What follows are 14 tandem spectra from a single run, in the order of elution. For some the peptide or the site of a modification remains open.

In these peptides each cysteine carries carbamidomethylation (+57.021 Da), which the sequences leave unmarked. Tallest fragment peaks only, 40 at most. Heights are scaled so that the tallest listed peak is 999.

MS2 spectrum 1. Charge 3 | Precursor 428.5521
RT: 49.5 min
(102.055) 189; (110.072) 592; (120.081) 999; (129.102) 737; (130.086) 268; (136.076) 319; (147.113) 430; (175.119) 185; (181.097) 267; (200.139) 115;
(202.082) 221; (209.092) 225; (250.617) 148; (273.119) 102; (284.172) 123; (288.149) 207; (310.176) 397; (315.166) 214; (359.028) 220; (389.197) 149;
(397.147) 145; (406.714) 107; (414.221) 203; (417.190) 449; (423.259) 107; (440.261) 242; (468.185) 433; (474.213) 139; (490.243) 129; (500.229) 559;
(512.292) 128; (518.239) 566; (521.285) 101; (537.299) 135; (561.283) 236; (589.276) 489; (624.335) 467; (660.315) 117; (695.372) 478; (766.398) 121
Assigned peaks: y1 147.113, y2 310.176, y3 423.259, y4 537.299, y5 624.335, y6 695.372, b2 288.149, b3 417.190, b4 518.239, b5 589.276, b6 660.315, y1-H2O 129.102, y1-NH3 130.086, y9-NH3 2+ 490.243, b4-H2O 500.229, b4-H2O 2+ 250.617, a3 389.197, a5 561.283, internal-SN 202.082, internal-ASN 273.119, internal-SNL 315.166, imm(E) 102.055, imm(Y) 136.076
What it could be:
1. RMETAASNLYK: 0.99
Formula: C54H90N16O18S; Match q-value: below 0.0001

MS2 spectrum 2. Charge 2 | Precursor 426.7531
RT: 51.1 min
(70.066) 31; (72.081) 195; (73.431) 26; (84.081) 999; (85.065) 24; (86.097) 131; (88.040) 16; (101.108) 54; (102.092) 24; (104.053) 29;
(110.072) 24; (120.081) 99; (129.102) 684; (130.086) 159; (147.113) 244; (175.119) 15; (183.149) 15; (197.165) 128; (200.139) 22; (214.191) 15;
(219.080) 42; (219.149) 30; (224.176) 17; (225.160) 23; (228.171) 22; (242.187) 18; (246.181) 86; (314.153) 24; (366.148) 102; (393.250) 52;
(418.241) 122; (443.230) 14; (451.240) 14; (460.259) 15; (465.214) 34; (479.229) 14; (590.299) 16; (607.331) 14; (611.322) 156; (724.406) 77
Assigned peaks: y1 147.113, y2 246.181, y3 393.250, y5 611.322, y6 724.406, b2 242.187, b4 460.259, b5 607.331, y1-H2O 129.102, y1-NH3 130.086, y2-H2O 228.171, b2-H2O 224.176, b2-NH3 225.160, b4-NH3 443.230, b5-NH3 590.299, a1 101.108, a2 214.191, precursor-NH3 2+ 418.241, internal-SM 219.080, internal-SMF 366.148, internal-SMFV 465.214, internal-ISMF 479.229, imm(V) 72.081, imm(K-NH3) 84.081, imm(L/I) 86.097, imm(M) 104.053, imm(F) 120.081
What it could be:
1. KISMFVK: 0.99
Formula: C40H69N9O9S; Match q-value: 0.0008

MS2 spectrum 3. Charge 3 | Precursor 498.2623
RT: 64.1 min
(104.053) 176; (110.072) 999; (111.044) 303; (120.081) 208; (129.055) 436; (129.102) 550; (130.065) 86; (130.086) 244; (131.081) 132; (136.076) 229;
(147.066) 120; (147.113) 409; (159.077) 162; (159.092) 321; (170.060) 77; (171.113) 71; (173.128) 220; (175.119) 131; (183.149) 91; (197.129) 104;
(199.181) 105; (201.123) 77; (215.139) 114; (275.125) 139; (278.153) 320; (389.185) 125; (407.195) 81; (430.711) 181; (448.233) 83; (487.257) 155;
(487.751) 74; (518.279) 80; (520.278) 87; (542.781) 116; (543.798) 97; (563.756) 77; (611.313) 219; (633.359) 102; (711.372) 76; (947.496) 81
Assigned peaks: y1 147.113, y2 278.153, y3 407.195, y4 520.278, y5 633.359, y7 947.496, y8 2+ 542.781, y9 2+ 611.313, y11 2+ 711.372, b2 159.077, b7 2+ 430.711, b8 2+ 487.257, b9 2+ 543.798, y1-H2O 129.102, y1-NH3 130.086, y3-H2O 389.185, a2 131.081, internal-SI-CO 173.128, internal-SI 201.123, internal-HH 275.125, imm(M) 104.053, imm(H) 110.072, imm(W) 159.092
What it could be:
1. ASIHHWQLIEMK: 0.99
Formula: C68H105N19O17S; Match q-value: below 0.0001

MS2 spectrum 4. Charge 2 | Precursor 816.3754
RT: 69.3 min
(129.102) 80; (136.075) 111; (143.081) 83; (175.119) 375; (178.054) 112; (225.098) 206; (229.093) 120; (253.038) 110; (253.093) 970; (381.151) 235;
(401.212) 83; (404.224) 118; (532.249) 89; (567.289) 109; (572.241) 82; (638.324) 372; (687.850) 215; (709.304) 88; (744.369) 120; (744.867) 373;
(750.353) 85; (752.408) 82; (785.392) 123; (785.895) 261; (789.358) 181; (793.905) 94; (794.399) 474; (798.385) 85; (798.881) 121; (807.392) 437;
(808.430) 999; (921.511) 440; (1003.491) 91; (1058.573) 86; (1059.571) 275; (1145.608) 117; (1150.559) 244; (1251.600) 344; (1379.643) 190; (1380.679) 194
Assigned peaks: y1 175.119, y3 401.212, y4 532.249, y6 789.358, y8 1003.491, y9 1150.559, y10 1251.600, y11 1379.643, b2 253.093, b3 381.151, y12-NH3 2+ 750.353, a2 225.098
What it could be:
1. DHQTFTIQEMPER: 0.99
Formula: C69H106N20O24S; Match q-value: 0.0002

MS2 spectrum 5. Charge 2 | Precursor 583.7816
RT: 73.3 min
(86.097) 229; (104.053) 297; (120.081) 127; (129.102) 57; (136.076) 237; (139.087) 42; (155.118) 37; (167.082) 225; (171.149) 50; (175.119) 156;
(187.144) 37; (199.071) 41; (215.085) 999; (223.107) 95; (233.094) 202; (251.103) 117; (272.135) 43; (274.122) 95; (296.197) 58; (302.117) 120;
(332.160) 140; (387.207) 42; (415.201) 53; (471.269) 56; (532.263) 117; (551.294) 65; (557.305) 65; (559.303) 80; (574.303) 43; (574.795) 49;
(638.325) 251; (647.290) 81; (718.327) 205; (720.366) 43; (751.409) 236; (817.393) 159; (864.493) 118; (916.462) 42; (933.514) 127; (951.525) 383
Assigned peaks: y1 175.119, y4 532.263, y5 647.290, y6 718.327, y7 817.393, y8 916.462, b2 251.103, b2-H2O 233.094, b3-H2O 332.160, a2 223.107, imm(Y) 136.076
What it could be:
1. YSVVADWNGR: 0.99
Formula: C52H75N15O16; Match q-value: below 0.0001

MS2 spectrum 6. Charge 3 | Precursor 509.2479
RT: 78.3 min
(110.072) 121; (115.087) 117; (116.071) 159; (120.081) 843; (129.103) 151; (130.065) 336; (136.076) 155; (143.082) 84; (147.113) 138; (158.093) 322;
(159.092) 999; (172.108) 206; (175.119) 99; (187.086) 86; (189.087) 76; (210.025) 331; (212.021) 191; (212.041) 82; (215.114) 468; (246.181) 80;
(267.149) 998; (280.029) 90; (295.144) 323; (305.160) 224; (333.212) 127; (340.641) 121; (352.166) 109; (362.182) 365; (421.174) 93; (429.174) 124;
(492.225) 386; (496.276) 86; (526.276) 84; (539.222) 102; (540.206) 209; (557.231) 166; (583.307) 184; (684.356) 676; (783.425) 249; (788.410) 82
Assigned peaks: y1 147.113, y2 246.181, y3 333.212, y4 496.276, y5 583.307, y6 684.356, y7 783.425, b4 429.174, b5 557.231, y1-H2O 129.103, b5-H2O 539.222, b5-NH3 540.206, imm(Y) 136.076, imm(W) 159.092
What it could be:
1. QDANQWVTSYSVK: 0.99
Formula: C67H100N18O23; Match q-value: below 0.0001

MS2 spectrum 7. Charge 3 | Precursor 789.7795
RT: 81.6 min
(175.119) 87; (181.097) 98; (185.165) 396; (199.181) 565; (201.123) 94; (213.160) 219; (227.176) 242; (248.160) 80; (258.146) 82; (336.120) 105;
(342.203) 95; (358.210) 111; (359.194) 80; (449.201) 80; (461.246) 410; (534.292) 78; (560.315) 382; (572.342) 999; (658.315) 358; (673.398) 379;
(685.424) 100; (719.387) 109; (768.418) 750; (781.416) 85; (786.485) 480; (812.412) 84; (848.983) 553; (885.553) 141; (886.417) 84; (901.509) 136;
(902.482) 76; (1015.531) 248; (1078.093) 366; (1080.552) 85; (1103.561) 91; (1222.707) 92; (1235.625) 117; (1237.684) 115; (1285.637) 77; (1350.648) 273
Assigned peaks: y1 175.119, y5 461.246, y6 560.315, y7 673.398, y8 786.485, y9 885.553, y16 2+ 848.983, y21 2+ 1078.093, b2 213.160, b8 768.418, a2 185.165, internal-IL-CO 199.181, internal-LS 201.123, internal-IL 227.176, internal-LSSA 359.194
What it could be:
1. VLSSANVPKDEVDKVILVGGATR: 0.90
Formula: C103H179N29O34; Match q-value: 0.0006

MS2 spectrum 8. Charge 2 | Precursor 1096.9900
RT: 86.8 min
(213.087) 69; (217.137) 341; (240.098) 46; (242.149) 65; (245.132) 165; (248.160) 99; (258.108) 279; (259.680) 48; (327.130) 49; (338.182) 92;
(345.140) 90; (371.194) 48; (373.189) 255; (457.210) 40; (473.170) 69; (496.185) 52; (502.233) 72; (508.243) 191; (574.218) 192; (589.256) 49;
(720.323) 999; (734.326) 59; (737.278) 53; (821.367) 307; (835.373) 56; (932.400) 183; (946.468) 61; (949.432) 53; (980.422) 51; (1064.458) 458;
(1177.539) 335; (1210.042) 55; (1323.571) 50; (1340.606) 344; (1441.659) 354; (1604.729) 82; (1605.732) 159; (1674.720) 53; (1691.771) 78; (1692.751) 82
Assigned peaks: y2 248.160, y4 508.243, y6 720.323, y7 821.367, y8 949.432, y9 1064.458, y10 1177.539, y11 1340.606, y12 1441.659, y13 1604.729, b2 245.132, b3 373.189, b4 502.233, b5 589.256, y8-NH3 932.400, y11-NH3 1323.571, y14-NH3 1674.720, b6-H2O 734.326, b7-H2O 835.373, a2 217.137, internal-PD 213.087, internal-QE-H2O 240.098, internal-IQ 242.149, internal-QE 258.108, internal-QES-H2O 327.130, internal-QES 345.140, internal-IQE 371.194, internal-PDME 473.170, internal-PDMET 574.218
What it could be:
1. MIQESYTYIDQTPDMETK: 0.99
Formula: C94H145N21O35S2; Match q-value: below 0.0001

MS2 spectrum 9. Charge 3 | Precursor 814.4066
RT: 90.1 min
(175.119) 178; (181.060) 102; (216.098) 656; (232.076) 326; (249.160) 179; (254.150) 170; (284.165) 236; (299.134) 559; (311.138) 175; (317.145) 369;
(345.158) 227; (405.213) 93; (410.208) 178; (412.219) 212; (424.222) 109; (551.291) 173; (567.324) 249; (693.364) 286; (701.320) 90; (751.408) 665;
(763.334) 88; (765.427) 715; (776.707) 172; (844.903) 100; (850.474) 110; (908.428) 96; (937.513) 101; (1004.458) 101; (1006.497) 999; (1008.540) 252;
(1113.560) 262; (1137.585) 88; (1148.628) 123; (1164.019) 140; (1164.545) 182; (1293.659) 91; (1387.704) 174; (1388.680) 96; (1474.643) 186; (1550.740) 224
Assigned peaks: y1 175.119, y4 551.291, y6 751.408, y7 850.474, y8 937.513, y9 1008.540, y10 1137.585, y12 1387.704, y13 1550.740, y16 2+ 908.428, y18 2+ 1006.497, y20 2+ 1113.560, b2 216.098, b3 317.145, b3-H2O 299.134, b4-H2O 412.219, internal-PVG 254.150
What it could be:
1. SQTLPVGAHYSYEASVSLYNVR: 0.99
Formula: C109H165N29O35; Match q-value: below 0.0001

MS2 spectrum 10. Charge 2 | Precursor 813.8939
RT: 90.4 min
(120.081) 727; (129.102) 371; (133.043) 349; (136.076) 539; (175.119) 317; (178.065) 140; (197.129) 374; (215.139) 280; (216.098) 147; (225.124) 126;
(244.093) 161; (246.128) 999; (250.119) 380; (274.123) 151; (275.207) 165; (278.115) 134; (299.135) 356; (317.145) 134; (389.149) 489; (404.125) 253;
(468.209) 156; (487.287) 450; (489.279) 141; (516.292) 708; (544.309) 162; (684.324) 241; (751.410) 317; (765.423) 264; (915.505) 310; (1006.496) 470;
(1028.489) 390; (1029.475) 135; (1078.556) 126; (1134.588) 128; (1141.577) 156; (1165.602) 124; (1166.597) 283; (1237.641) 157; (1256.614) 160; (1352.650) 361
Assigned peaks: y2 275.207, y4 487.287, y8 1028.489, y9 1141.577, y10 1256.614, y1-H2O 129.102, y11-NH3 2+ 684.324, b2-H2O 225.124, b4-H2O 468.209, a2 215.139, imm(F) 120.081, imm(C(cam)) 133.043
What it could be:
1. ELQDLSFFCPDKK: 0.90
Formula: C73H111N17O23S; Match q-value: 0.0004
Likely also present: CLDASYQNAINSLR [z=2] - y1 175.119, b2 274.123, b3 389.149, y4 489.279, y8 915.505, y10 1165.602

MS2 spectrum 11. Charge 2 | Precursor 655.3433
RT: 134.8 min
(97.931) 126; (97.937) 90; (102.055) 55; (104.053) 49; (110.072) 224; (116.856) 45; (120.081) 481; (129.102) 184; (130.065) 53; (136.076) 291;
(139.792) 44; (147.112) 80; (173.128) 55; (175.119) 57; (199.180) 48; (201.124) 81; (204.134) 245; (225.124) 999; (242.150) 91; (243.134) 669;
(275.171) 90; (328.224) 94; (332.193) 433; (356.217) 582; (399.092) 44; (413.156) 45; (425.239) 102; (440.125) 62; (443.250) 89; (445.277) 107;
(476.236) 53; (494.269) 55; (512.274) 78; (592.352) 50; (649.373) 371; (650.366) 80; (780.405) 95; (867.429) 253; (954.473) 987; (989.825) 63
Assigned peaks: y1 147.112, y2 204.134, y3 275.171, y4 332.193, y5 445.277, y6 592.352, y7 649.373, y8 780.405, y9 867.429, y10 954.473, b2 243.134, b3 356.217, b4 443.250, y1-H2O 129.102, b2-H2O 225.124, b4-H2O 425.239, b5-H2O 512.274, a1 102.055, a3 328.224, internal-IS-CO 173.128, internal-IS 201.124, internal-IGA 242.150, imm(M) 104.053, imm(F) 120.081
What it could be:
1. (+42.01)-SLISSMGFIGAGK: 0.99
Formula: C58H96N14O18S; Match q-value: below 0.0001

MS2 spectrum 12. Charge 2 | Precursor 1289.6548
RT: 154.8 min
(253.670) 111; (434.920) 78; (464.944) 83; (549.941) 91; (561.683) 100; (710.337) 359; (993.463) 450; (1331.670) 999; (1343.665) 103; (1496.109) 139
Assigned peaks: y6 710.337, y8 993.463, y11 1331.670
What it could be:
1. FADLVSSAETLLPQLPWPSSYEK: 0.60

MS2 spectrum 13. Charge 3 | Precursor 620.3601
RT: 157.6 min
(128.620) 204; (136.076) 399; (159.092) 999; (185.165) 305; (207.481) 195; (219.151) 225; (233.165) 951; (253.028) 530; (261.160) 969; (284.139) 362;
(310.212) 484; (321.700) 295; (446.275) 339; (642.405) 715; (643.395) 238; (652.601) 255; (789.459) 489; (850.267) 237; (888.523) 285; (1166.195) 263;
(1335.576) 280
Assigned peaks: y3 446.275, y5 642.405, y5 2+ 321.700, y6 789.459, y7 888.523, b2 261.160, a2 233.165, internal-PW 284.139, internal-PVL 310.212, imm(W) 159.092
What it could be:
1. IFIVNTPWVFPVLWK: 0.90
Formula: C97H139N19O18; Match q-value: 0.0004

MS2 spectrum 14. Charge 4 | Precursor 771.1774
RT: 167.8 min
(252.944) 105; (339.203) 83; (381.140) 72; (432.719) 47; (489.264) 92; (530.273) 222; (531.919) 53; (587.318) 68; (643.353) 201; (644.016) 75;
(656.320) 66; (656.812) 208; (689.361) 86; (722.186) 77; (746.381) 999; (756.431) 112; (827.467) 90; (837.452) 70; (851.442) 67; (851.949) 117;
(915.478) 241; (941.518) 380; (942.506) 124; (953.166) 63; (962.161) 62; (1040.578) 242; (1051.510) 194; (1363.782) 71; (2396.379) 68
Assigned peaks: y5 530.273, y6 643.353, y7 756.431, y8 827.467, y9 941.518, y10 1040.578, b7 2+ 432.719, b8 2+ 489.264, b12 2+ 689.361, b13 2+ 746.381, b15 2+ 851.442, b16 2+ 915.478, y13-NH3 1363.782, b10-H2O 2+ 587.318, internal-PLQ 339.203, b15 2+ 13C 851.949
What it could be:
1. HSFEIIHLLTGENPLQVLVNAIINSGPR: 0.90
Formula: C139H225N39O40; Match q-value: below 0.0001

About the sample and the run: The analysed material came from Nematostella vectensis. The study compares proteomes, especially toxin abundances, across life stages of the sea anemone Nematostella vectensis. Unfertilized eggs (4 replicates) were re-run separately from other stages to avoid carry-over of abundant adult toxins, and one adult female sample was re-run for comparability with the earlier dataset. The digesting enzyme was trypsin. MS/MS on Q Exactive, fragmentation by HCD.